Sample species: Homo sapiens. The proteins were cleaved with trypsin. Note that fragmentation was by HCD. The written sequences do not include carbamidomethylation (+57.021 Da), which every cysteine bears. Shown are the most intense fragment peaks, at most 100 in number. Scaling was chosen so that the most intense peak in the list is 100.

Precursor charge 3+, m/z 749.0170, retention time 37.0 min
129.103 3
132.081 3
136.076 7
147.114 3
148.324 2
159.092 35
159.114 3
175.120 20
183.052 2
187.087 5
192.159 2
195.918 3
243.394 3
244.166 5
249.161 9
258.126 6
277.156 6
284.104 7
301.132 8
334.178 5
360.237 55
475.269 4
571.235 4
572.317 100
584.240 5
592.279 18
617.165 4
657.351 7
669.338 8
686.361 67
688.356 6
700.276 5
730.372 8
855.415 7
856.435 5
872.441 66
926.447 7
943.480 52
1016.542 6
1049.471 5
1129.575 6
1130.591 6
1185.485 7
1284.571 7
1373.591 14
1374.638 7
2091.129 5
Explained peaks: imm(W) = 159.092; y1 = 175.120; internal AW = 258.126; internal WN = 301.132; y3 = 360.237; y4 = 475.269; b5 = 571.235; y5 = 572.317; y6-NH3 = 669.338; y6 = 686.361; b6 = 700.276; y7-NH3 = 855.415; y7 = 872.441; y8-NH3 = 926.447; y8 = 943.480; y10 = 1129.575; b11-H2O = 1185.485
Proposed sequence: MSQSHEDSLTSVAWNPDGKR (99%)
Mods: none
Theoretical neutral mass: 2244.0229 Da
Precursor error: +2.8 ppm
Bond coverage: 10 of 19
Protein's organism: Homo sapiens
Order taken from the database: M1-H5, D7-T10, S11-V12, G18-K19